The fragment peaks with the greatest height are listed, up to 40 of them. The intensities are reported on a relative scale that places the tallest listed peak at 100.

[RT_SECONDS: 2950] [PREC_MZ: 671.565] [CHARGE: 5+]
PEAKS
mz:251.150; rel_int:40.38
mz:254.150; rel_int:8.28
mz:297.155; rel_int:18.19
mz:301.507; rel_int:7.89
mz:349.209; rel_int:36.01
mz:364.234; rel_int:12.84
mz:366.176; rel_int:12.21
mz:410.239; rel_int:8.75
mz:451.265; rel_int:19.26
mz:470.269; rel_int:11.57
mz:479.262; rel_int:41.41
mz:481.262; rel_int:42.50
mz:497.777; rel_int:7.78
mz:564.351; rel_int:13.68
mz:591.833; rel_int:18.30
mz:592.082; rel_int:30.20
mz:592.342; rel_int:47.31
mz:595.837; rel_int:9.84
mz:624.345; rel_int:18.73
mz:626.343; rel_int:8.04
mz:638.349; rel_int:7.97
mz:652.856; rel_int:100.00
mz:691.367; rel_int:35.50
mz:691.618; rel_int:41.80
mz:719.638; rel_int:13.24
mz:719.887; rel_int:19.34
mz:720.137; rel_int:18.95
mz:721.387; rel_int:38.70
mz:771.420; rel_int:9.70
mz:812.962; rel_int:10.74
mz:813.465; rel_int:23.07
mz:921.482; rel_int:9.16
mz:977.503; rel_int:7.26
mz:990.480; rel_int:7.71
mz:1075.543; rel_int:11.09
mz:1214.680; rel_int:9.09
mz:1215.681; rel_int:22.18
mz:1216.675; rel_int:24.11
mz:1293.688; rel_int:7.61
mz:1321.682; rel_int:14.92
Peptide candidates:
#1 IDLHLPDADGPRPAVVFVHGGPVPAEARPTPR, fairly high
Explained intensity: 58%
Backbone bonds with an ion: 10 of 31
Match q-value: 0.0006
Observed mass: 3352.789 Da
Residues the ladder does not order: I1-H4, P6-D9, G10-V18, P22-V23, P24-E26, A27-R28, P29-R32
Assignments: 470.269: y_4, 349.209: y_6++, 497.777: y_9++, 595.837: y_11++, 624.345: y_12++, 652.856: y_13++, 721.387: y_14++, 481.262: y_14+++, 921.482: y_27+++, 479.262: b_4, 592.342: b_5, 990.480: b_9, 638.349: b_18+++, 977.503: y_9-NH3, 451.265: a_4, 564.351: a_5, 251.150: int(LH), 254.150: int(GPV), 364.234: int(LHL), 366.176: int(DLH)

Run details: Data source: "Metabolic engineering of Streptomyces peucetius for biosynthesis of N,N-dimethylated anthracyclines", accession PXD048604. The sample originates from Streptomyces peucetius subsp. caesius. The digestion used trypsin. The instrument in this experiment was Q Exactive HF; ions were fragmented by HCD.